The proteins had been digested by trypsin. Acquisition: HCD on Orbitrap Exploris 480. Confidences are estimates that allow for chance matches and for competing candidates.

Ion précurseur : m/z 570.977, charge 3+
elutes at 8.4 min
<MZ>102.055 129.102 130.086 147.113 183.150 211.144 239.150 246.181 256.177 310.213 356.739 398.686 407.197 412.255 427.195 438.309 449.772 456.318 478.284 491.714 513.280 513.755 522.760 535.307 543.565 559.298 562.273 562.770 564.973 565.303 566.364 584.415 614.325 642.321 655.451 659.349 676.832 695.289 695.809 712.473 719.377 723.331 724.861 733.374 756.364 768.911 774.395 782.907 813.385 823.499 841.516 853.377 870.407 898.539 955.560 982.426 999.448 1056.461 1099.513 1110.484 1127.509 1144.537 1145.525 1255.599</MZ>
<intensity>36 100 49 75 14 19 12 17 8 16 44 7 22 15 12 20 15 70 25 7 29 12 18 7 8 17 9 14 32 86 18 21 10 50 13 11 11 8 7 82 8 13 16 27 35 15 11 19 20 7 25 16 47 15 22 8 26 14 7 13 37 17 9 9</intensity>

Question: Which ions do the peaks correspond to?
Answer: {"y1": 147.113, "y2": 246.181, "y4": 456.318, "y5": 584.415, "y6": 655.451, "y7": 712.473, "y7^2": 356.739, "y8": 841.516, "y9": 898.539, "y9^2": 449.772, "y10": 955.560, "y10^2": 478.284, "y11^2": 535.307, "b2": 256.177, "b4": 513.280, "b5": 642.321, "b6": 756.364, "b7": 813.385, "b7^2": 407.197, "b8": 870.407, "b9": 999.448, "b11": 1127.509, "b12": 1255.599, "b13^2": 676.832, "b14^2": 733.374, "b15^2": 782.907, "y1-H2O": 129.102, "y1-NH3": 130.086, "y4-H2O": 438.309, "y8-H2O": 823.499, "y8-H2O^2": 412.255, "y14-H2O^2": 719.377, "b2-NH3": 239.150, "b7-NH3^2": 398.686, "b8-NH3": 853.377, "b8-NH3^2": 427.195, "b9-NH3": 982.426, "b9-NH3^2": 491.714, "b11-NH3": 1110.484, "b14-NH3^2": 724.861, "b15-NH3^2": 774.395, "a5": 614.325, "a11": 1099.513, "prec-H2O^3": 564.973, "prec-NH3^3": 565.303, "int PL-CO": 183.150, "int PL": 211.144, "int PLV": 310.213, "Imm-E": 102.055}

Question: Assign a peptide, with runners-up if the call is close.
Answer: VREQENGGEGAKPLVK
Match confidence: very strong
Other candidates: n/a

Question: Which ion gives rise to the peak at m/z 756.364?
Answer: The m/z 756.364 peak is b6, meaning the first 6 residues (VREQEN), charge 1+.

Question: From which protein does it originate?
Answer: FtsX-like permease family protein (Amuc_0334, B2UMW7), residues 771 to 786.

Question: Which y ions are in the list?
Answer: y1, y2, y4, y5, y6, y7, y8, y9, y10 and y11.

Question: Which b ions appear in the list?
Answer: b2, b4, b5, b6, b7, b8, b9, b11, b12, b13, b14 and b15.